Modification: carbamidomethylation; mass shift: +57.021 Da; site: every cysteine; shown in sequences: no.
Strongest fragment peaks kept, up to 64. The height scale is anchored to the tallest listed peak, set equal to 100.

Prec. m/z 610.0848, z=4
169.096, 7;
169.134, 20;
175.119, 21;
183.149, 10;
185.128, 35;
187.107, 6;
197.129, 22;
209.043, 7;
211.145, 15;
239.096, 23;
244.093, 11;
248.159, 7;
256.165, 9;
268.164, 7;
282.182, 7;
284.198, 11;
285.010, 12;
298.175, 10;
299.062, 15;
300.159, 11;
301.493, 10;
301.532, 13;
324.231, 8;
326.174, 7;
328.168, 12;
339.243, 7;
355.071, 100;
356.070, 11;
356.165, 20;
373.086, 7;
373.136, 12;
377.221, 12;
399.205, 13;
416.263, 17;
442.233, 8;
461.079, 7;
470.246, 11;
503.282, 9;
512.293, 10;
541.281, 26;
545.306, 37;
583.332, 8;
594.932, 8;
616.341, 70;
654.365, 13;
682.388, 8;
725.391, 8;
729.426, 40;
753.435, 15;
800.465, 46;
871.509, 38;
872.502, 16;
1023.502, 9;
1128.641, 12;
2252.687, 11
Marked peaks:
mz,ion
175.119,y1
416.263,y3
545.306,y4
616.341,y5
729.426,y6
800.465,y7
871.509,y8
1128.641,y11
185.128,b2
284.198,b3
753.435,b8
300.159,y5-17^2
256.165,internal AAI
268.164,internal AVP
328.168,internal PVM
373.136,internal DQE
399.205,internal PVMA
442.233,internal IAEQ
470.246,internal PVMAA
541.281,internal PVMAAA
Suggested sequence: LAVPVMAAAIDQEGSIAAIAEQLR (very high, 99%)
Chemical formula: C106H181N29O34S | Precursor error: +2.2 ppm | Bonds covered: 11 of 23 | Observed mass: 2436.310 Da | Stretches of unproven order: L1-A2, P4-A8, A9-E13, G14-I16, Q22-L23

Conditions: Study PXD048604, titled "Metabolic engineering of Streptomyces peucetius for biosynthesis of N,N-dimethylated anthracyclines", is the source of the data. Material from Streptomyces peucetius subsp. caesius was analysed. Biomass lysed in SDS buffer, chloroform-methanol precipitation, RapiGest, DTT/iodoacetamide, trypsin digestion, StageTip C18 desalting; nanoLC (HSS T3 C18) on Q Exactive HF, positive DDA, MaxQuant LFQ. Peptides were generated by digestion with trypsin. Instrument: Q Exactive HF; fragmentation: HCD.